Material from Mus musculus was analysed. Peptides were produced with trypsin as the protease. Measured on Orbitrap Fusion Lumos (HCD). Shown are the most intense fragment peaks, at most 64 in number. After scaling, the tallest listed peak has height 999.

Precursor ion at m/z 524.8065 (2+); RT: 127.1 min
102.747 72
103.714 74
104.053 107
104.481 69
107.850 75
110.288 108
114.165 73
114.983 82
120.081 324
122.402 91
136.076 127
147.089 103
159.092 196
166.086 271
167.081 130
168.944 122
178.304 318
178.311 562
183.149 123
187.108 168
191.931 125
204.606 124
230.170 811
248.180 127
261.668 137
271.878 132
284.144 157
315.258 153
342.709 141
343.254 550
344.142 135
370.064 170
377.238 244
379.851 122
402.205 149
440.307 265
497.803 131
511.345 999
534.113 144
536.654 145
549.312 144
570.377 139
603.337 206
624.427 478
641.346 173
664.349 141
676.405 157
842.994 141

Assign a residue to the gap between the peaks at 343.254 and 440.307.
The peaks are 97.053 apart, matching proline (P) with residue mass 97.053.

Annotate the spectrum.
104.053: Imm-M
120.081: Imm-F
166.086: y1
230.170: whole tag
315.258: a1
343.254: b1
440.307: b2
511.345: b3
624.427: b4

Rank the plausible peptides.
[TMT6plex]-LPALQMF 90%